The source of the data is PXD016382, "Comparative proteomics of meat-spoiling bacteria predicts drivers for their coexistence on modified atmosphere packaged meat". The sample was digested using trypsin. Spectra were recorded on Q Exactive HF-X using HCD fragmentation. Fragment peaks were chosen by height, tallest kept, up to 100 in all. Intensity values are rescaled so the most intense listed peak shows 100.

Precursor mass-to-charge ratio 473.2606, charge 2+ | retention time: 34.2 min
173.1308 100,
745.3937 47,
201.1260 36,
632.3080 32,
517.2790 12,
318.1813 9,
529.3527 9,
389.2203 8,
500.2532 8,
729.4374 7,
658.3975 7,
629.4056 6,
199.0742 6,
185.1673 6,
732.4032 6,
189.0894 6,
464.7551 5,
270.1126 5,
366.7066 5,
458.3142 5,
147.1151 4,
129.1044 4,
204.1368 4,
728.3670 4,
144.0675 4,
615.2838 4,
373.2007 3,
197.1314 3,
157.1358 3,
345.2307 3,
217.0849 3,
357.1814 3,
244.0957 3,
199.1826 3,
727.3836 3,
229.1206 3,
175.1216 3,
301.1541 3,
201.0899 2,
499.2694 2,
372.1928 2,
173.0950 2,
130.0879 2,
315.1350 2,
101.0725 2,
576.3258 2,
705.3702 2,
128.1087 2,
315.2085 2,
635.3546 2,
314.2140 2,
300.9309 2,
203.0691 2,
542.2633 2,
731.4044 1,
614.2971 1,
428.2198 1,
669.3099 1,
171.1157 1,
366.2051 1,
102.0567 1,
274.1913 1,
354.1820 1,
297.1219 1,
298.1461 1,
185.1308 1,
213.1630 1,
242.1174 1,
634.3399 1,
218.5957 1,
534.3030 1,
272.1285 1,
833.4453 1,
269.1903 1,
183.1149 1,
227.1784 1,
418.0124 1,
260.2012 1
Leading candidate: SLLDQANGK (secure)
Calculated mass: 944.4927 Da
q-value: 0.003
Protein's organism: Carnobacterium maltaromaticum
Observed mass: 944.507 Da
Stretches of unproven order: S1-L2
Matched peaks:
101.0725 → imm Q
129.1044 → y(1)-H2O+
130.0879 → y(1)-NH3+
147.1151 → y(1)+
173.1308 → a(2)+
183.1149 → b(2)-H2O+
199.1826 → internal LL-CO
201.1260 → b(2)+
204.1368 → y(2)+
227.1784 → internal LL
229.1206 → internal LD
244.0957 → internal DQ
301.1541 → y(3)-NH3+
314.2140 → b(3)+
315.1350 → internal DQA
318.1813 → y(3)+
357.1814 → internal LDQ
372.1928 → y(4)-NH3+
373.2007 → y(7)++
389.2203 → y(4)+
428.2198 → internal LDQA
500.2532 → y(5)-NH3+
517.2790 → y(5)+
614.2971 → y(6)-H2O+
615.2838 → y(6)-NH3+
632.3080 → y(6)+
727.3836 → y(7)-H2O+
728.3670 → y(7)-NH3+
745.3937 → y(7)+